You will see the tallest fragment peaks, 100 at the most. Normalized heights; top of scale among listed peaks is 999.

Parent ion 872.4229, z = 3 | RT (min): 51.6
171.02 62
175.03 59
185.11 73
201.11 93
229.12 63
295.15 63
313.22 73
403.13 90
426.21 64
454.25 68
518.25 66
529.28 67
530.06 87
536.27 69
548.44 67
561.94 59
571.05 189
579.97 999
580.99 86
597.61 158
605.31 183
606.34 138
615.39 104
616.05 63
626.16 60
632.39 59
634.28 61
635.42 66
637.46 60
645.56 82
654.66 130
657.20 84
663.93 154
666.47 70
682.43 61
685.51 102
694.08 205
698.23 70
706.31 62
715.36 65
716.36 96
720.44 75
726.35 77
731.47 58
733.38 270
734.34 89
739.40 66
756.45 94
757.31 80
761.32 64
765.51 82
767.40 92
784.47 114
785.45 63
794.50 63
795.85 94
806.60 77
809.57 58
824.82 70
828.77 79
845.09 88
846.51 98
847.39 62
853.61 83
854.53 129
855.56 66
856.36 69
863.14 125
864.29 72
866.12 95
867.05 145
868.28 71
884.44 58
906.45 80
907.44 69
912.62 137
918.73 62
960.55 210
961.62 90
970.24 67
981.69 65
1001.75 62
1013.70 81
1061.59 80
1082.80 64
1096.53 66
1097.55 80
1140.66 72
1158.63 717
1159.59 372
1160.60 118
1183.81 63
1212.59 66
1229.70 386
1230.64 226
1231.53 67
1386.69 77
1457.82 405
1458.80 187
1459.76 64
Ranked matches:
  FTLWHVQTTDPMPTNIQSDIDR [99%]
Molecular formula: C115H175N31O37S; Cleavages seen: 14 of 21; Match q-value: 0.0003; Organism: Ruminiclostridium cellulolyticum; Precursor neutral mass: 2614.247 Da; Order not fixed by the main ion series: F1-W4, T9-D10, D19-R22
Ion assignments:
518.25 → y4+
548.44 → b4+
579.97 → y10++
605.31 → y5+
615.39 → b10++
645.56 → y11++
663.93 → b11++
685.51 → b5+
694.08 → y12++
715.36 → y6-H2O+
716.36 → y6-NH3+
720.44 → b12-H2O++
733.38 → y6+
734.34 → y6+ isotope
756.45 → a6+
784.47 → b6+
785.45 → b6+ isotope
846.51 → y7+
847.39 → y7+ isotope
912.62 → b7+
960.55 → y8+
961.62 → y8+ isotope
1013.70 → b8+
1061.59 → y9+
1096.53 → b9-H2O+
1140.66 → y10-H2O+
1158.63 → y10+
1159.59 → y10+ isotope
1229.70 → b10+
1230.64 → b10+ isotope
1386.69 → y12+
1457.82 → b12+
1458.80 → b12+ isotope

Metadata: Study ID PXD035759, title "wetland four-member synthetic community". The sample: organism: Ruminiclostridium cellulolyticum + Desulfovibrio vulgaris + Methanospirillum hungatei + Methanosaeta concilii; strain: H10 + Hildenborough + JF-1 + GP6; material: cells (quad-culture cell pellet); medium: modified VM medium with 10 g/L cellulose. Digest: trypsin. Note that the data were acquired on LTQ Orbitrap Elite with HCD fragmentation. Fragment tolerance: 0.5 m/z.